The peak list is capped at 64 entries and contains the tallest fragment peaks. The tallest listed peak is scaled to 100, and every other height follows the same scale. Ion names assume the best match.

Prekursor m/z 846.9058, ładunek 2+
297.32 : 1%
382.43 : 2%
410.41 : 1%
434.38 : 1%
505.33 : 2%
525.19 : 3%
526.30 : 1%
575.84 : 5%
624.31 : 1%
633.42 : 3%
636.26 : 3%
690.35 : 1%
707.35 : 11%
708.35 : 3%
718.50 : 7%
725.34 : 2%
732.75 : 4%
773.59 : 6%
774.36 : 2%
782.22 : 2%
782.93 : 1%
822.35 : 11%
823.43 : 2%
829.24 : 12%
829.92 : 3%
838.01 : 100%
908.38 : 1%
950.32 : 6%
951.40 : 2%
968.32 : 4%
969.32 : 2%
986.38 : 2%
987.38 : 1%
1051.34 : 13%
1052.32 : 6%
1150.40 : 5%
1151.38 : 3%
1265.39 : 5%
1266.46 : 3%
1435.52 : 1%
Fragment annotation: [(505.33, "y4"), (525.19, "b5-H2O"), (575.84, "y10++"), (633.42, "y11++"), (636.26, "y5"), (707.35, "y6"), (708.35, "y6 M+1"), (718.50, "y13++"), (725.34, "b7-H2O"), (782.22, "y14++"), (822.35, "y7"), (823.43, "y7 M+1"), (838.01, "precursor-H2O++"), (950.32, "y8"), (951.40, "y8 M+1"), (968.32, "b9-H2O"), (986.38, "b9"), (987.38, "b9 M+1"), (1051.34, "y9"), (1052.32, "y9 M+1"), (1150.40, "y10"), (1151.38, "y10 M+1"), (1265.39, "y11"), (1266.46, "y11 M+1")]
Top candidate: EQGIDVTKDAMAMQR [0.99]
Modified residues: none; Elemental formula: C68H117N21O25S2; Precursor mass error: -0.0 ppm; Measured neutral mass: 1691.797 Da

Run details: The origin of the sample is Bemisia tabaci. Whole-body proteomes of nine laboratory-reared whitefly populations from two cryptic species (MEAM1 and MED) differing in their ability to transmit Tomato yellow leaf curl virus were compared. The aim was to find insect and bacterial symbiont proteins associated with efficient virus transmission, with three biological and three technical replicates per population. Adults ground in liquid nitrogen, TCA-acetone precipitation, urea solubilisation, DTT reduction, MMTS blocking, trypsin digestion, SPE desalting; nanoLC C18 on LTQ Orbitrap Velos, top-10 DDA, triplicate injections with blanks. Recorded for this sample: material: whole adult insects; medium: cotton seedlings. The digest was prepared with trypsin. Spectrometer: LTQ Orbitrap Velos. Fragments were measured at unit resolution, so match them within 0.5 m/z.